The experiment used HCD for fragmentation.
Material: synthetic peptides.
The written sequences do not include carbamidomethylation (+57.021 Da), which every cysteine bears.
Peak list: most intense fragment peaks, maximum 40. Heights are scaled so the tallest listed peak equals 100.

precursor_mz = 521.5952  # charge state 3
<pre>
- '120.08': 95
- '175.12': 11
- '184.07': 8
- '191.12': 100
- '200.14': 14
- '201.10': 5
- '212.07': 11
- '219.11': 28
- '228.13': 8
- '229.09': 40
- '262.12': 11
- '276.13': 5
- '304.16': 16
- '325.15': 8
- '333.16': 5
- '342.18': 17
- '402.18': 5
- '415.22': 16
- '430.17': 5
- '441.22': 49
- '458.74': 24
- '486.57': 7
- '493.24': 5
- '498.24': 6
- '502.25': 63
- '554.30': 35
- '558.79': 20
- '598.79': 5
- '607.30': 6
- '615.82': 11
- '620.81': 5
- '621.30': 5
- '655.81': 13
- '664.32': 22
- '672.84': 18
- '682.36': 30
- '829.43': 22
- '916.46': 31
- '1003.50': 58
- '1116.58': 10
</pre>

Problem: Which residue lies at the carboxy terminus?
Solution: Arginine (R).

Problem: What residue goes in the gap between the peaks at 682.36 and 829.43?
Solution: Taking the difference yields 147.07, in agreement with phenylalanine (F), residue mass 147.07.

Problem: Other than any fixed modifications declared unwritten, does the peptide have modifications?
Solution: No, nothing to report.

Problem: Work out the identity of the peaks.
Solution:
mz,ion
175.12,y1 +R
304.16,y2 +E
441.22,y3 +H
554.30,y4 +I
682.36,y5 +Q
829.43,y6 +F
415.22,y6²⁺
916.46,y7 +S
458.74,y7²⁺
1003.50,y8 +S
502.25,y8²⁺
1116.58,y9 +L
558.79,y9²⁺
615.82,y10²⁺ +N
672.84,y11²⁺ +N
219.11,b2 +AF
493.24,y8-H2O²⁺
607.30,y10-NH3²⁺
664.32,y11-NH3²⁺
430.17,b4-NH3
621.30,b11-H2O²⁺
191.12,a2
200.14,internal-NL-CO
201.10,internal-NN-CO
228.13,internal-NL
229.09,internal-NN
262.12,internal-FN
276.13,internal-FQ
342.18,internal-NNL
120.08,imm F

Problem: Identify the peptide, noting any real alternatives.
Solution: AFNNLSSFQIHER (very strong)